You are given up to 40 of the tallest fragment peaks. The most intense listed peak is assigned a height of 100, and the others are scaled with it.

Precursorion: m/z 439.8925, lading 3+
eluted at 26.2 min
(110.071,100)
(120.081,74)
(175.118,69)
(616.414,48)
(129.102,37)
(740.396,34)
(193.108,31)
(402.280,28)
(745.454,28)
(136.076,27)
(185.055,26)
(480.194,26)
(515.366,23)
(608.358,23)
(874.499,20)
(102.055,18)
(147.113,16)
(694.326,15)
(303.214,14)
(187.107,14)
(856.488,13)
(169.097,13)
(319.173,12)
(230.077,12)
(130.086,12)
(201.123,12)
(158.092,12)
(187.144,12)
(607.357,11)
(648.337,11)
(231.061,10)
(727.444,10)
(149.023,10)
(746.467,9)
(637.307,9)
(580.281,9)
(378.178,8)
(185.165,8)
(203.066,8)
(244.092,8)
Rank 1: VDDNEETIVKR
Estimated probability: 99%
Explained intensity: 34%; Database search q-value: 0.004; Stretches of unproven order: V1-N4
Fragment ions:
m/z 102.055: imm(E)
m/z 158.092: y1-17
m/z 175.118: y1
m/z 187.107: a2
m/z 303.214: y2
m/z 402.280: y3
m/z 515.366: y4
m/z 616.414: y5
m/z 727.444: y6-18
m/z 745.454: y6
m/z 856.488: y7-18
m/z 874.499: y7
Apparently also in the isolation window: HGGGGGGFGGGGFGSR, 3+, precursor 440.87. Ions: y3 319.173, b7 480.194, y6 580.281, y7 637.307, y8 694.326

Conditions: Origin (species): Schistosoma mansoni. Sample conditions: material: male head; time: adult, 45 days after mouse infection; sex: male. Protease used: trypsin.